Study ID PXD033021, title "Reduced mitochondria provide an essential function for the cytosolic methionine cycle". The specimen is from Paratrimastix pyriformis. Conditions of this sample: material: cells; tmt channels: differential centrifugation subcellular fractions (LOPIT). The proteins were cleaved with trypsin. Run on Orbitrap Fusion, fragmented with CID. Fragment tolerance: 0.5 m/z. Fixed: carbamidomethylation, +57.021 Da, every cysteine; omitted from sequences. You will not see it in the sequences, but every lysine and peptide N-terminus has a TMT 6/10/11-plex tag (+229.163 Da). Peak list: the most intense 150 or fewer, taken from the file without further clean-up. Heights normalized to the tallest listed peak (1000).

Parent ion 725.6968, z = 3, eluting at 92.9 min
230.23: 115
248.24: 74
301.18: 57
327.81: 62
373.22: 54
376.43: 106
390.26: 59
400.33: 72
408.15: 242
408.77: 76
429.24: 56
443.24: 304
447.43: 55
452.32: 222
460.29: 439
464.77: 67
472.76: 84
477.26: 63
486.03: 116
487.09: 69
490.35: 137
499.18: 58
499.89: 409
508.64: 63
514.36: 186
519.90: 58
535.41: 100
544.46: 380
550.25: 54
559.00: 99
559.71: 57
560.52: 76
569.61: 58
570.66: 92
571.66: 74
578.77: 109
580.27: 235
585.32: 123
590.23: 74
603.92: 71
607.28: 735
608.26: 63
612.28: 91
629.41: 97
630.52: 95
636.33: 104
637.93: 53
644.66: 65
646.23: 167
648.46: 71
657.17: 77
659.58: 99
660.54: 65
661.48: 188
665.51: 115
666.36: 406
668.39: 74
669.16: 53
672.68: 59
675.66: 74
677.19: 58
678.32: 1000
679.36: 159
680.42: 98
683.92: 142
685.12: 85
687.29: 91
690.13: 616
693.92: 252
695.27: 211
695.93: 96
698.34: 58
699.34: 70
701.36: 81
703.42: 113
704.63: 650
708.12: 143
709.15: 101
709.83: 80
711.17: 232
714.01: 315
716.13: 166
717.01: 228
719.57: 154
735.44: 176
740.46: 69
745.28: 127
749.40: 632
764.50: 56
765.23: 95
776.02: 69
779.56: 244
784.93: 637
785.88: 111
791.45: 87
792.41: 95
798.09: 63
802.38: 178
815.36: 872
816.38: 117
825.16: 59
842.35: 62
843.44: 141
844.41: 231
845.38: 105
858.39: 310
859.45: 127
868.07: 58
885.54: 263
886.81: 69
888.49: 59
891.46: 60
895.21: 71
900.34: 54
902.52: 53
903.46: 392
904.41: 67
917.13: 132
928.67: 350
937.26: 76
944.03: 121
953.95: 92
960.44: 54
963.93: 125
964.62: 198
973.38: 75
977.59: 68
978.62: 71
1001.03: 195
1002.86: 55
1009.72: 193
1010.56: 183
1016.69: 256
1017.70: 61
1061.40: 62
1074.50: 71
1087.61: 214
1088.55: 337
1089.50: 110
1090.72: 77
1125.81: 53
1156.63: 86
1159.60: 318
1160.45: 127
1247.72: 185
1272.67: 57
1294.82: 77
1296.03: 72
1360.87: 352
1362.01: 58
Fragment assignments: y_4 460.29; y_5 607.28; y_6 678.32; y_7 815.36; y_8 928.67; y_9 1088.55; y_10 1159.60; y_10^2+ 580.27; y_11 1272.67; y_12^2+ 687.29; y_13^2+ 716.13; y_16^2+ 888.49; y_17^2+ 917.13; b_2 400.33; b_3 514.36; b_4 585.32; b_5 745.28; b_6 802.38; b_7 903.46; b_8 1016.69; b_9 1087.61; b_9^2+ 544.46; b_10 1247.72; b_11 1360.87; b_12^2+ 749.40; b_13^2+ 784.93; b_14^2+ 858.39; b_16^2+ 944.03; b_17^2+ 1001.03; b_7-H2O 885.54; y_5 isotope 608.26; y_6 isotope 679.36; y_7 isotope 816.38; b_7 isotope 904.41; b_8 isotope 1017.70; y_9 isotope 1089.50; y_10 isotope 1160.45; b_11 isotope 1362.01
Candidate: IGNACGTIACLHAFGNNR - 99%
Modified residues: only the fixed ones
Chemical formula: C88[13C]4H148N29[15N]O27S2
Error: +0.4 ppm
Intensity explained: 44%
Cleavages seen: 16 of 17
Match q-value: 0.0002
Protein match: Ubiquitin carboxyl-terminal hydrolase (PAPYR_158, A0ABQ8UVM1)
Residues: 103-120
Residues whose order the peaks leave open: G15-N16